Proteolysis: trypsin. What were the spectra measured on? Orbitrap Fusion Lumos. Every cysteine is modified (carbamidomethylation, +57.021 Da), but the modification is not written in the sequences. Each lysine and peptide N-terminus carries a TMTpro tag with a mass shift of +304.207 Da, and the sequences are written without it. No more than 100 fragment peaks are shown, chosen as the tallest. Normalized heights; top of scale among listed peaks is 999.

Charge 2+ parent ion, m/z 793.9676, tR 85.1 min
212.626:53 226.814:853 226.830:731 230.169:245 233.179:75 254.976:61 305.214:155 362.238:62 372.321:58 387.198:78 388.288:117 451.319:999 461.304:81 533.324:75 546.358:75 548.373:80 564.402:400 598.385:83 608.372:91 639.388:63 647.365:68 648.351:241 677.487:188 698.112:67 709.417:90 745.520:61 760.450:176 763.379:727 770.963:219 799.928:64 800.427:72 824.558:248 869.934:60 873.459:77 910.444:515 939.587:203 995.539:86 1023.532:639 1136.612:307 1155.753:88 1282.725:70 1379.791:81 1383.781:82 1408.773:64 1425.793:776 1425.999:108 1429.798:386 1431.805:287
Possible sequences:
1) S(fo)LDDFLIK, probability 90%
Molecular formula: C61[13C]14H121N11[15N]4O21; Theoretical neutral mass: 1585.9213 Da; Precursor error: -0.4 ppm; Intensity explained: 46%; Backbone bonds with an ion: 6 of 7; Measured neutral mass: 1585.921 Da; Residues whose order the peaks leave open: S1-L2
Peak labels: y1+ (451.319), y2+ (564.402), y3+ (677.487), y4+ (824.558), y5+ (939.587), b2+ (533.324), b3+ (648.351), b4+ (763.379), b5+ (910.444), b6+ (1023.532), b7+ (1136.612), a6+ (995.539), whole tag (305.214)